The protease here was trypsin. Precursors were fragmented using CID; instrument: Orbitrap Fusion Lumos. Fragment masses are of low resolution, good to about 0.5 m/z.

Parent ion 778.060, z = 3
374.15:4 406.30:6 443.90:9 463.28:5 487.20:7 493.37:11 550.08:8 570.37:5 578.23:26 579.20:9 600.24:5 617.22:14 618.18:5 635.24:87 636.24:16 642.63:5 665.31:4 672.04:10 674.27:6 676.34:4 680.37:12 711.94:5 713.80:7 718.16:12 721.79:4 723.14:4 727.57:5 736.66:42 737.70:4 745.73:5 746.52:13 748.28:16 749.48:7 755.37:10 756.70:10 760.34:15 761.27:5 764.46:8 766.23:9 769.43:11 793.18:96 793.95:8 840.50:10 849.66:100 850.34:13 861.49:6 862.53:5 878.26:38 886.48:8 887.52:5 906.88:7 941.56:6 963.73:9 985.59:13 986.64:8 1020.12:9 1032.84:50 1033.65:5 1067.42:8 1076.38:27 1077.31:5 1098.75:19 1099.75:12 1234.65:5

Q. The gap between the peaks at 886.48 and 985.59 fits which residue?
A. The separation is 99.11, consistent with valine (V) at residue mass 99.07.

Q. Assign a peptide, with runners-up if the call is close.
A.
* [+229.1629]-QVLGQMVIDEELLGDGHSY (confidence 99%)

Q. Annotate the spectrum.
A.
| m/z | ion |
|---|---|
| 406.30 | y3 |
| 443.90 | b6++ |
| 463.28 | y4 |
| 493.37 | b7++ |
| 550.08 | b8++ |
| 570.37 | b3 |
| 578.23 | y5 |
| 579.20 | y5 isotope |
| 617.22 | y6-H2O |
| 618.18 | y6-H2O isotope |
| 635.24 | y6 |
| 636.24 | y6 isotope |
| 665.31 | y12-H2O++ |
| 672.04 | b10++ |
| 674.27 | y12++ |
| 736.66 | b11++ |
| 748.28 | y7 |
| 749.48 | y7 isotope |
| 755.37 | b5 |
| 793.18 | b12++ |
| 840.50 | b13-H2O++ |
| 849.66 | b13++ |
| 861.49 | y8 |
| 878.26 | b14++ |
| 886.48 | b6 |
| 887.52 | b6 isotope |
| 985.59 | b7 |
| 986.64 | b7 isotope |
| 1032.84 | b17++ |
| 1076.38 | b18++ |
| 1098.75 | b8 |
| 1099.75 | b8 isotope |
| 1234.65 | y11 |

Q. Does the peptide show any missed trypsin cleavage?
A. No.